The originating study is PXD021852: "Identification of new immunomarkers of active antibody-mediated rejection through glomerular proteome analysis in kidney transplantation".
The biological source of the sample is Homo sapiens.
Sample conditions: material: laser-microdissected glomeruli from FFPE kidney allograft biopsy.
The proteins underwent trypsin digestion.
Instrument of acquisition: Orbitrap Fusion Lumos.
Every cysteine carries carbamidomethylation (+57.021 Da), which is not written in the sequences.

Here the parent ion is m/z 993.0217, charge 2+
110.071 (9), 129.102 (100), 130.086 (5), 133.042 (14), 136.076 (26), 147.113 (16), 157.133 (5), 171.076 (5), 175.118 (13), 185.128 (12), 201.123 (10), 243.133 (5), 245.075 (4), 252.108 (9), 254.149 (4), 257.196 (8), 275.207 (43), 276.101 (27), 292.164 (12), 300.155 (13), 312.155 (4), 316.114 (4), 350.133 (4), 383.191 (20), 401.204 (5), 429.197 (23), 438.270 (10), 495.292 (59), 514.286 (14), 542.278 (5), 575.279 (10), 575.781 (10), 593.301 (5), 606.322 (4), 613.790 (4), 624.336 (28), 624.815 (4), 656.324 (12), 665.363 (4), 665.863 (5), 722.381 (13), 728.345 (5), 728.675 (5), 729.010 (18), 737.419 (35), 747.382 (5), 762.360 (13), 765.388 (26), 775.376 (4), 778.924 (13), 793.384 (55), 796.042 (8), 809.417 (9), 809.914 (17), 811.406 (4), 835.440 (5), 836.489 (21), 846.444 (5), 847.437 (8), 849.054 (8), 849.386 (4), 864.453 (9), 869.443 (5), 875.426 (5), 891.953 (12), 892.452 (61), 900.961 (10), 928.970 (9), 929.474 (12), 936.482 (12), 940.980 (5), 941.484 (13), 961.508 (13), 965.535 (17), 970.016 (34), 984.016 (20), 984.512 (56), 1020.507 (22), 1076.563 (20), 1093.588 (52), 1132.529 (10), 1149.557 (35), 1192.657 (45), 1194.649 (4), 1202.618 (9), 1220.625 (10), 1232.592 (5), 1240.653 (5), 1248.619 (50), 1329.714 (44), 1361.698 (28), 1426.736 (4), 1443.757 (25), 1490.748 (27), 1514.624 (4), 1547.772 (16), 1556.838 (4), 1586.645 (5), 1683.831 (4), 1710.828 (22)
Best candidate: LAS(+27.99)ELNHVQEVLEGYKK (fairly confident)
Mods: formylation on S3 | Elemental formula: C88H141N23O29 | Precursor error: +1.2 ppm | Cleavages seen: 16 of 16 | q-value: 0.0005 | Observed mass: 1984.029 Da
Identified fragments: 110.07 -> immonium H; 129.10 -> y1-H2O; 130.09 -> y1-NH3; 136.08 -> immonium Y; 147.11 -> y1; 157.13 -> a2; 185.13 -> b2; 243.13 -> internal EL; 245.08 -> internal S(+27.99)E; 252.11 -> internal NH; 257.20 -> y2-H2O; 275.21 -> y2; 292.16 -> internal YK; 300.16 -> b3; 316.11 -> internal AS(+27.99)E; 350.13 -> internal EGY; 401.20 -> a4; 429.20 -> b4; 438.27 -> y3; 495.29 -> y4; 514.29 -> a5; 542.28 -> b5; 575.28 -> b10++; 575.78 -> b10++ 13C; 606.32 -> y5-H2O; 624.34 -> y5; 624.82 -> b11++; 656.32 -> b6; 665.36 -> y11++; 665.86 -> y11++ 13C; 722.38 -> y12++; 737.42 -> y6; 765.39 -> b14-H2O++; 775.38 -> b7-H2O; 778.92 -> y13++; 793.38 -> b7; 836.49 -> y7; 864.45 -> a8; 875.43 -> b8-NH3; 891.95 -> y15-H2O++; 892.45 -> b8; 900.96 -> y15++; 936.48 -> y16++; 965.54 -> y8; 984.02 -> prec-H2O++; 984.51 -> prec-NH3++; 1020.51 -> b9; 1076.56 -> y9-NH3; 1093.59 -> y9; 1132.53 -> b10-NH3; 1149.56 -> b10; 1192.66 -> y10; 1220.63 -> a11; 1248.62 -> b11; 1329.71 -> y11; 1361.70 -> b12; 1426.74 -> y12-NH3; 1443.76 -> y12; 1490.75 -> b13; 1547.77 -> b14; 1556.84 -> y13; 1710.83 -> b15